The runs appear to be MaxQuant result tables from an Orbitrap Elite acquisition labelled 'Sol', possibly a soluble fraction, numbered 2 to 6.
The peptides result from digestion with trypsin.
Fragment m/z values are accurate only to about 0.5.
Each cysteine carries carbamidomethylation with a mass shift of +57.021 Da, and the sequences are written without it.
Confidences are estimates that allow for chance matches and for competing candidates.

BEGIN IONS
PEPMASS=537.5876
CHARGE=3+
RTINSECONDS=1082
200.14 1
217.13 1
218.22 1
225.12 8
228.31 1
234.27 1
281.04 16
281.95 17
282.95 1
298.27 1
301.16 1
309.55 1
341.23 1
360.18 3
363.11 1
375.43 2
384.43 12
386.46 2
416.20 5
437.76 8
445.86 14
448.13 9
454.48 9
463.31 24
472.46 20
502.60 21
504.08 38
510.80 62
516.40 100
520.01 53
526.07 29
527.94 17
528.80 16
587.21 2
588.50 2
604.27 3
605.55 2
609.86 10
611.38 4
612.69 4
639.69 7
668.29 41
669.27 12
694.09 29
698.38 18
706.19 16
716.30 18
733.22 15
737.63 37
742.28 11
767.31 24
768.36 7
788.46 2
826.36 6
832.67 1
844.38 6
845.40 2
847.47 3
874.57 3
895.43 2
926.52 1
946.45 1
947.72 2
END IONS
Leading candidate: HSGPSSYKVGTM(+15.99)SEK
Assignment confidence: 0.99
Formula: C67H107N19O25S | Calculated monoisotopic mass: 1609.7406 Da | Mass error: +0.2 ppm | Intensity explained: 39% | Cleavages seen: 9 of 14 | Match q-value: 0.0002 | Neutral mass: 1609.741 Da | Order not fixed by the main ion series: P4-Y7, T11-S13
Identified fragments:
225.12 → b2
281.95 → b3
384.43 → y7++
445.86 → b13+++
448.13 → b5-H2O or y8++
463.31 → b9-H2O++ or y13+++
472.46 → b9++
611.38 → y5
668.29 → y6
669.27 → y6 isotope
694.09 → y13++
716.30 → b7
733.22 → b14++
737.63 → y14++
767.31 → y7
768.36 → y7 isotope
826.36 → b8-H2O
844.38 → b8
845.40 → b8 isotope
895.43 → y8